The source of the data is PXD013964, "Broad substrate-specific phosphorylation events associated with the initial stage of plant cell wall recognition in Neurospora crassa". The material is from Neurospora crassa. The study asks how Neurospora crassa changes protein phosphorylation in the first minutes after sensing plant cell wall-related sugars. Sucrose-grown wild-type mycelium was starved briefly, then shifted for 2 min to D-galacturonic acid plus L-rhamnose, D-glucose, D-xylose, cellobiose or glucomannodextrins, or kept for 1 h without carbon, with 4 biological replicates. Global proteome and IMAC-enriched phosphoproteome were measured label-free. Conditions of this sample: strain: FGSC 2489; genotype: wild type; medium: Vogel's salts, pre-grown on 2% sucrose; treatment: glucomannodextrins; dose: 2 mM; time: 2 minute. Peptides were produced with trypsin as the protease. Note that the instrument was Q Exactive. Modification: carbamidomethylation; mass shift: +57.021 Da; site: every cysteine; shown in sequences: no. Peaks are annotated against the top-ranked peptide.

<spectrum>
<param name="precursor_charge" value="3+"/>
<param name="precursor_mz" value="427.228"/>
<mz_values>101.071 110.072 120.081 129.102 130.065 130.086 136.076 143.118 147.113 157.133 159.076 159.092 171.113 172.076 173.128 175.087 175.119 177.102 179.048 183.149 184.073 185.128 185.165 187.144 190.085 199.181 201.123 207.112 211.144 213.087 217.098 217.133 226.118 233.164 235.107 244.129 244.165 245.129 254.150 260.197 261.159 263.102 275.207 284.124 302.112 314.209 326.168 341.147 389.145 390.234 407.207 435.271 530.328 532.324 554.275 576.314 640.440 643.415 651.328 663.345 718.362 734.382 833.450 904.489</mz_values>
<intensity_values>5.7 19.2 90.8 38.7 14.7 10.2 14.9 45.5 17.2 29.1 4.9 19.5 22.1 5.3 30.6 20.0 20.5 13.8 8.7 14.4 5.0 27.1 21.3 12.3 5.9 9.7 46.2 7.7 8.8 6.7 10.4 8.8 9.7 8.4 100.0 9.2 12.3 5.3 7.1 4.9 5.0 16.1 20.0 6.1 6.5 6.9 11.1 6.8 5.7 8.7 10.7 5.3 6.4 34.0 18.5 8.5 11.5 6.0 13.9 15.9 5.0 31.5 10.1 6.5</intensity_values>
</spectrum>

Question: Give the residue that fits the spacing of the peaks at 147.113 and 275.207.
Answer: The residue mass of lysine (K) is 128.095, which matches the gap of 128.094.

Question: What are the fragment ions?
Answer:
- imm(F), 120.081
- y1-H2O, 129.102
- y1-NH3, 130.086
- y1, 147.113
- imm(W), 159.092
- a2, 235.107
- b2, 263.102
- y2, 275.207
- int SWD, 389.145
- y3, 390.234
- y4, 576.314
- y5, 663.345
- y6, 734.382
- y7, 833.450
- y8, 904.489

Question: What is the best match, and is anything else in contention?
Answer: {"DFLAVASWDKK": "confident, 99%"}

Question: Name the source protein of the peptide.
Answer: Poly(A)+ RNA export protein (NCU04288, Q7S7P1), residues 47 to 57.

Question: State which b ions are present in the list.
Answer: b2.